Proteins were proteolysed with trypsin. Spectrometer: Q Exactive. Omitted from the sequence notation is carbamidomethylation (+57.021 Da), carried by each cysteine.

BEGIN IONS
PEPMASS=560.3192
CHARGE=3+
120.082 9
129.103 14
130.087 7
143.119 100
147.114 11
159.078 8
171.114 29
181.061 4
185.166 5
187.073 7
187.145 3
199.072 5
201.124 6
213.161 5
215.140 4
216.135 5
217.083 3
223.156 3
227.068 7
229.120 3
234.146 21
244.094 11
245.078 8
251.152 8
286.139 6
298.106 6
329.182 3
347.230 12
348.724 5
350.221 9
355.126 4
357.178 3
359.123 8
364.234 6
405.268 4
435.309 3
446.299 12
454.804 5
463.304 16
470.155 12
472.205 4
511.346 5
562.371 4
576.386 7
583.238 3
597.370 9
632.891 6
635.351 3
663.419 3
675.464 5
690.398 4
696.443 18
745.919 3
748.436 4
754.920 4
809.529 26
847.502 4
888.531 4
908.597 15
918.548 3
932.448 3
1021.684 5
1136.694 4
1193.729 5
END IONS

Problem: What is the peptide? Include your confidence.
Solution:
1) GLEDAGDLVLHIVLSK, probability 0.99

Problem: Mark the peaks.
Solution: 129.10 -> y1-H2O | 130.09 -> y1-NH3 | 143.12 -> a2 | 147.11 -> y1 | 159.08 -> internal DA-CO | 171.11 -> b2 | 185.17 -> internal LV-CO | 187.07 -> internal DA | 201.12 -> internal LS | 213.16 -> internal LV | 215.14 -> y4-NH3++ | 216.14 -> y2-H2O | 217.08 -> internal ED-CO | 223.16 -> internal LH-CO | 227.07 -> internal ED-H2O | 229.12 -> internal DL | 234.15 -> y2 | 244.09 -> internal DAG | 245.08 -> internal ED | 251.15 -> internal LH | 286.14 -> internal GDL | 347.23 -> y3 | 348.72 -> y6++ | 350.22 -> internal VLH | 357.18 -> internal AGDL | 359.12 -> internal DAGD | 364.23 -> internal LHI | 405.27 -> y7++ | 446.30 -> y4 | 454.80 -> y8++ | 463.30 -> internal LVLH | 511.35 -> y9++ | 597.37 -> y11++ | 632.89 -> y12++ | 690.40 -> y13++ | 696.44 -> y6 | 745.92 -> y14-H2O++ | 754.92 -> y14++ | 809.53 -> y7 | 908.60 -> y8 | 1021.68 -> y9 | 1193.73 -> y11

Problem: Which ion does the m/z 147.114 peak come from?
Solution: The signal at m/z 147.114 corresponds to y1, namely the last residue (K), charge 1+.

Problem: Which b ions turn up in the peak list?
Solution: b2.

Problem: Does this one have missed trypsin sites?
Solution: No missed sites.

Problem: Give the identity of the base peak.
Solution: m/z: 143.119 | Ion: a2 | Description: the first 2 residues (GL), charge 1+, minus CO